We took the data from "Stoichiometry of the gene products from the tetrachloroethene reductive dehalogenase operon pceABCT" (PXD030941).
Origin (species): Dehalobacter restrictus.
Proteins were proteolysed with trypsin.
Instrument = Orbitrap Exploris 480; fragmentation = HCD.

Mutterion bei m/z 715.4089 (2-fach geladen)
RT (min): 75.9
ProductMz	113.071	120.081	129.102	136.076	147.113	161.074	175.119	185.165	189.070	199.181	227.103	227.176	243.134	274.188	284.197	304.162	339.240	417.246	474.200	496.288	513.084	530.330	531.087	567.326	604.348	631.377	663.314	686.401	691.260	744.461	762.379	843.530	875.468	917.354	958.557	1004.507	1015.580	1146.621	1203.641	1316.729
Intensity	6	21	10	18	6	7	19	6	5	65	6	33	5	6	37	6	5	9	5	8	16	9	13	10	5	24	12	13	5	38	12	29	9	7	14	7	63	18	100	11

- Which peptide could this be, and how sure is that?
  ILGMGDVLTLIER 99%

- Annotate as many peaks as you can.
  - 1203.641: y11
- 199.181: a2
- 1015.580: y9
- 744.461: y6
- 284.197: b3
- 227.176: b2
- 843.530: y7
- 631.377: y5
- 175.119: y1
- 1146.621: y10
- 958.557: y8
- 1316.729: y12
- 417.246: y3
- 530.330: y4
- 161.074: int(GM-CO)
- 304.162: y2
- 189.070: int(GM)
- 243.134: int(IE)
Likely also present: VDM[Oxidation]VDDPELLELVEMEVR/3 at m/z 716.35, with y2 274.188, y5 663.314, b6 691.260, y6 762.379, y7 875.468, b8 917.354, y8 1004.507